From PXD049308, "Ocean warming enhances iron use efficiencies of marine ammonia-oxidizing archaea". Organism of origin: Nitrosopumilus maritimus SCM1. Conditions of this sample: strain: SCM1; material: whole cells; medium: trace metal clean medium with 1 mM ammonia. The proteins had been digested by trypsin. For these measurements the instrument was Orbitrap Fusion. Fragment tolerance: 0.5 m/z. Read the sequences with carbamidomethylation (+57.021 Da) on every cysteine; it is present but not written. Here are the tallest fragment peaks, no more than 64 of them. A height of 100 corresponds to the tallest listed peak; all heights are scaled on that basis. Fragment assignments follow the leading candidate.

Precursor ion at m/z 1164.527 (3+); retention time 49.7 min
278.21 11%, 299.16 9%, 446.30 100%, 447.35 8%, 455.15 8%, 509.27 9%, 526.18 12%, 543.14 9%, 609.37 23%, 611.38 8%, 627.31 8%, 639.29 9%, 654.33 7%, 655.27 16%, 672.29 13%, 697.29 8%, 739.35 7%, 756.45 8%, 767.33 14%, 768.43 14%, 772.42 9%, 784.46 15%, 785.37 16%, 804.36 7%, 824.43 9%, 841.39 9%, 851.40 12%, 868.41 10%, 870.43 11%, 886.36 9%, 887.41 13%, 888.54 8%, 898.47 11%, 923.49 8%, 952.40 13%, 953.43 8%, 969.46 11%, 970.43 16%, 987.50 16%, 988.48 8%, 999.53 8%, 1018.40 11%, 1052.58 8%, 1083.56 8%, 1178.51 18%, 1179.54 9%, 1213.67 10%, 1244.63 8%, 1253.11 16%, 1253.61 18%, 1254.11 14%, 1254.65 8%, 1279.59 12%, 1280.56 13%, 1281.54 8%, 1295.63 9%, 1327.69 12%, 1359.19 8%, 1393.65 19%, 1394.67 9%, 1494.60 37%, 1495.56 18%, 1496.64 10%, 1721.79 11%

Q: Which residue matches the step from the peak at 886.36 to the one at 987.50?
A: The gap is 101.14, which matches threonine (T), residue mass 101.05.

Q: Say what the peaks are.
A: y2 (278.21) | y4 (446.30) | y5 (609.37) | y6 (772.42) | y7 (887.41) | y8 (1018.40) | y9 (1178.51) | y10 (1279.59) | y11 (1393.65) | y11++ (697.29) | y12 (1494.60) | y13++ (804.36) | y14 (1721.79) | y22++ (1253.11) | b7 (672.29) | b8 (785.37) | b9 (886.36) | b10 (987.50) | b20++ (999.53) | y7-NH3 (870.43) | b5-NH3 (455.15) | b6-NH3 (526.18) | b7-H2O (654.33) | b7-NH3 (655.27) | b8-H2O (767.33) | b8-NH3 (768.43) | b9-H2O (868.41) | b10-H2O (969.46) | b10-NH3 (970.43) | b14-H2O (1295.63) | y4 13C (447.35) | y7 13C (888.54) | b10 13C (988.48) | y9 13C (1179.54) | y11 13C (1394.67) | y12 13C (1495.56)

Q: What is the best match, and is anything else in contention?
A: GNDANAELTTPTGACILANLTNTCMDYYPAMK
Confidence: 99%

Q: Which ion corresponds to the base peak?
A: The ion observed at m/z 446.30 is y4. It represents the last 4 residues (PAMK), charge 1+.

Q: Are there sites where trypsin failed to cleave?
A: No missed cleavages.

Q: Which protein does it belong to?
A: Nickel pincer cofactor biosynthesis protein LarC (Nmar_0339, A9A451), residues 194 to 225.

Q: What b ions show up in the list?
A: b7, b8, b9, b10 and b20.